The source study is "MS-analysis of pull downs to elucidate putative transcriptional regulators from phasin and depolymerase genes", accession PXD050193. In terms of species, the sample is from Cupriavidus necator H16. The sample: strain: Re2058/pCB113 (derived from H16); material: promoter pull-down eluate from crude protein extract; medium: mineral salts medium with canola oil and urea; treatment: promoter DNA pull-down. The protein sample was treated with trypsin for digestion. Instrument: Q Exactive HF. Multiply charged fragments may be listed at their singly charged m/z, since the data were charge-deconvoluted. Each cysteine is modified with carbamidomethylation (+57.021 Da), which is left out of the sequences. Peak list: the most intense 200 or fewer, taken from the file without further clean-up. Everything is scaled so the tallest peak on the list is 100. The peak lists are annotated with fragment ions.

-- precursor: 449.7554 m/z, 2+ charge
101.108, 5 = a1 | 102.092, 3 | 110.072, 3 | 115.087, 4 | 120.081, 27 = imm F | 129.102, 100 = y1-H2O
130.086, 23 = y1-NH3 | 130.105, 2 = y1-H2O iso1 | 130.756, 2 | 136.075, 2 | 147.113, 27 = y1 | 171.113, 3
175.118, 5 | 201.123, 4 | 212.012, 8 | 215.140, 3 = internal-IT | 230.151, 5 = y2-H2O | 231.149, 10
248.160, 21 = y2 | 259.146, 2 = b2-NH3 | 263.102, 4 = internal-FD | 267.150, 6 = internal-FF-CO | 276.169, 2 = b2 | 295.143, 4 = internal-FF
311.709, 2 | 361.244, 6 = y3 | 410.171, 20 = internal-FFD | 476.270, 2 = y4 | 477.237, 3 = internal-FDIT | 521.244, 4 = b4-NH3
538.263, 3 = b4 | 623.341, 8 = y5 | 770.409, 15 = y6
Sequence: KFFDITK
Confidence: 0.99
Modified residues: none
Backbone bonds with an ion: 6 of 6
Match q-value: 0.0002
From protein: Trigger factor (tig, Q0KBK5)
Protein's organism: Cupriavidus necator
Observed mass: 897.496 Da
Order not fixed by the main ion series: none